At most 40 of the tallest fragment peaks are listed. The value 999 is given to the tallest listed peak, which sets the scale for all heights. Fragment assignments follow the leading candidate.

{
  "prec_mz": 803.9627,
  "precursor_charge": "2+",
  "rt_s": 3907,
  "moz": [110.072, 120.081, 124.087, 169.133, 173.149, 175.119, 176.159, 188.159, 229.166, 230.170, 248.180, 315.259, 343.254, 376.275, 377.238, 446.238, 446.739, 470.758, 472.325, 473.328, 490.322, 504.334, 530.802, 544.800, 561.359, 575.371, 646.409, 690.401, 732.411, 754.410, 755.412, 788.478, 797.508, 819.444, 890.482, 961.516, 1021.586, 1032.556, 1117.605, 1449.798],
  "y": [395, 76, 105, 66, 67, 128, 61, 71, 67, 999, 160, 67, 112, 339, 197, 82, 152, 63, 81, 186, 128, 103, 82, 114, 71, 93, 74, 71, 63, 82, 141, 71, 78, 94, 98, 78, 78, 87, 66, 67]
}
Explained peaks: 120.081 (imm F), 230.170 (cleaved tag), 376.275 (y1), 377.238 (b1), 490.322 (b2), 504.334 (y3), 561.359 (b3), 575.371 (y4), 646.409 (y5), 690.401 (b4), 788.478 (y7), 819.444 (b5), 890.482 (b6), 961.516 (b7), 1032.556 (b8), 1117.605 (y10)
Possible peptides:
1. (tmt)-FIAEEAAAAGAK(tmt) - confident
Modified residues: a TMT 6/10/11-plex tag on the N-terminus and a TMT 6/10/11-plex tag on K12
Matched intensity: 51%
Bond coverage: 10 of 11
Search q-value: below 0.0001
Protein's organism: Equus caballus
Precursor neutral mass: 1605.911 Da
Residues whose order the peaks leave open: G10-A11

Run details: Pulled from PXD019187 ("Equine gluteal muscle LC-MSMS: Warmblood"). The analysed material came from Equus caballus. Proteolytic enzyme: trypsin. MS/MS acquired on Q Exactive HF.